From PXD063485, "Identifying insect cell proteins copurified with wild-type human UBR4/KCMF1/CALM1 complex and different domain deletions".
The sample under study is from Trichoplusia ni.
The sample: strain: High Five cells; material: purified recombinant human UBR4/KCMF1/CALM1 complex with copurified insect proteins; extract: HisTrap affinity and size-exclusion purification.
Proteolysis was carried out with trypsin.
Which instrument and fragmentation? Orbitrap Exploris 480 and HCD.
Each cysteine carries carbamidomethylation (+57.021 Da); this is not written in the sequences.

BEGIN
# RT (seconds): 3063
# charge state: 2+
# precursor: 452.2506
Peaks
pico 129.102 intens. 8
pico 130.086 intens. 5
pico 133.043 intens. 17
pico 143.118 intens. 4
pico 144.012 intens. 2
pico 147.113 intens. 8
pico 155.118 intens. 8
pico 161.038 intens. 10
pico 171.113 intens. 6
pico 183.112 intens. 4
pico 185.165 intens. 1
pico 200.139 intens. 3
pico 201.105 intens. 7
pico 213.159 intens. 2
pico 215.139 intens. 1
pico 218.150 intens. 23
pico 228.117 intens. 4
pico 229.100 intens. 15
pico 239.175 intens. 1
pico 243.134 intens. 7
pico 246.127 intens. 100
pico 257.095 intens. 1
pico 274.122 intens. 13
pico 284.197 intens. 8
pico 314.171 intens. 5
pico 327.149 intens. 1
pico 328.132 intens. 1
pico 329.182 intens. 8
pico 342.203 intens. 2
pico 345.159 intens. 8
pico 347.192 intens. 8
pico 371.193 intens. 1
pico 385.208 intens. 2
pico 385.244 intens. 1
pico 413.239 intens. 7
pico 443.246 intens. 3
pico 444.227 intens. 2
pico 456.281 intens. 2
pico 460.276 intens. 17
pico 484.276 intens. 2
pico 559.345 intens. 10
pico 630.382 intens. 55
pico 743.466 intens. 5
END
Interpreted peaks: 147.113 y(1); 218.150 y(2); 347.192 y(3); 460.276 y(4); 559.345 y(5); 630.382 y(6); 743.466 y(7); 274.122 b(2); 345.159 b(3); 444.227 b(4); 129.102 y(1)-H2O; 130.086 y(1)-NH3; 200.139 y(2)-H2O; 329.182 y(3)-H2O; 327.149 b(3)-H2O; 133.043 a(1); 246.127 a(2); 443.246 precursor-H2O++; 143.118 internal-AV-CO; 171.113 internal-AV; 185.165 internal-VL-CO; 213.159 internal-VL; 215.139 internal-LE-CO; 243.134 internal-LE; 284.197 internal-IAV; 314.171 internal-LEA; 342.203 internal-VLE; 413.239 internal-AVLE
Sequence: CIAVLEAK
Confidence in the match: firm, 99%
Chemical formula: C39H70N10O12S
Precursor error: -3.2 ppm
Intensity explained: 84%
Bond coverage: 7 of 7
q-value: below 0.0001
Taxon: Trichoplusia ni
Order taken from the database: none